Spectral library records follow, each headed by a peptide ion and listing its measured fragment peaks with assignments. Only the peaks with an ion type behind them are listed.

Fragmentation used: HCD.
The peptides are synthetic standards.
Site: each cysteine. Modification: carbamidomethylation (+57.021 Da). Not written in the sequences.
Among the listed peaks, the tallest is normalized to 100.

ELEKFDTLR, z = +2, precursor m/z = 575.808
175.119 2 y1
215.139 5 a2
225.124 2 b2-H2O
243.134 4 b2
372.177 2 b3
389.251 5 y3
390.225 3 y6^2+
445.740 3 y7-H2O^2+
454.746 6 y7^2+
504.278 4 y4
511.288 5 y8^2+
566.805 100 p-H2O^2+
651.347 11 y5
744.357 1 b6-H2O
762.368 2 b6
779.442 5 y6
908.485 4 y7
Estimated probability: 0.99

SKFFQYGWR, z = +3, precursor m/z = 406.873
120.081 35 immonium F
136.076 34 immonium Y
175.119 9 y1
209.613 7 y3^2+
216.134 9 b2
267.149 5 int. FF-CO
291.145 10 y4^2+
295.144 4 int. FF
311.155 3 b5-NH3^2+
319.668 11 b5^2+
345.189 3 b3-H2O
361.198 16 y2
363.203 9 b3
418.219 100 y3
420.199 3 y6-NH3^2+
482.277 2 a4
493.728 5 y7-NH3^2+
510.272 12 b4
551.298 3 int. KFFQ
557.773 6 y8-NH3^2+
566.293 5 y8^2+
581.283 79 y4
621.306 7 b5-NH3
638.329 17 b5
692.315 16 y5-NH3
709.345 4 y5
Estimated probability: 0.99

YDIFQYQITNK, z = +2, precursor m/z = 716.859
120.081 5 immonium F
129.102 7 y1-H2O
136.076 24 immonium Y
147.113 8 y1
251.102 15 a2
261.157 21 y2
276.134 9 int. FQ
279.097 60 b2
362.203 35 y3
364.186 7 a3
389.218 4 int. IFQ
392.181 42 b3
405.212 5 int. YQI
475.288 21 y4
511.255 8 a4
521.271 8 y8^2+
539.248 7 b4
577.814 8 y9^2+
586.319 7 y5-NH3
603.346 19 y5
667.306 11 b5
707.858 6 p-H2O^2+
766.408 70 y6
830.376 5 b6
876.457 5 y7-H2O
877.442 17 y7-NH3
894.467 63 y7
958.428 4 b7
1024.500 6 y8-NH3
1041.536 100 y8
1071.512 4 b8
1154.620 25 y9
1269.644 13 y10
Estimated probability: 0.99

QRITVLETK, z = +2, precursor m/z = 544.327
129.102 17 y1-H2O
130.086 5 y1-NH3
147.113 22 y1
230.150 8 y2-H2O
248.161 85 y2
268.141 1 b2-NH3
285.168 3 b2
356.229 2 b6^2+
359.192 6 y3-H2O
377.204 7 y3
420.751 4 b7^2+
462.269 2 b8-H2O^2+
471.275 5 b8^2+
490.289 5 y4
499.297 2 b4
535.323 100 p-H2O^2+
535.818 98 p-NH3^2+
570.372 1 a5
589.356 1 y5
598.368 9 b5
683.456 2 a6
690.405 2 y6
711.451 18 b6
803.486 4 y7
812.500 4 a7
822.486 2 b7-H2O
823.468 3 b7-NH3
840.494 85 b7
913.546 2 a8
923.536 2 b8-H2O
941.543 20 b8
Estimated probability: 0.99

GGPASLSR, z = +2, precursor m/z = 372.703
115.050 3 b2
127.087 2 int. GP-CO
141.102 10 int. PA-CO
155.082 2 int. GP
169.097 10 int. PA
175.119 6 y1
212.103 16 b3
226.119 1 int. GPA
245.124 3 y2-NH3
255.145 7 a4
262.151 6 y2
283.139 4 b4
306.677 16 y6-H2O^2+
315.682 100 y6^2+
335.187 1 y7-H2O^2+
344.193 4 y7^2+
352.162 1 b5-H2O
363.699 1 p-H2O^2+
364.194 1 p-NH3^2+
370.172 1 b5
375.235 13 y3
444.257 2 y4-H2O
462.267 67 y4
515.295 4 y5-H2O
533.304 49 y5
630.357 9 y6
Estimated probability: 0.99

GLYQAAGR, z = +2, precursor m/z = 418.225
136.076 93 immonium Y
143.118 58 a2
158.092 1 y1-NH3
171.113 18 b2
175.119 5 y1
215.113 3 y2-NH3
232.140 10 y2
251.640 3 y5^2+
264.134 2 int. YQ-CO
271.142 1 int. QAA
277.155 1 int. LY
286.151 1 y3-NH3
292.129 31 int. YQ
303.177 26 y3
324.659 13 y6-NH3^2+
333.172 25 y6^2+
357.188 2 y4-NH3
363.166 3 int. YQA
374.214 100 y4
405.213 1 int. LYQ
409.220 2 p-H2O^2+
485.247 22 y5-NH3
502.273 74 y5
533.271 1 b5
648.309 3 y6-NH3
665.336 78 y6
Estimated probability: 0.99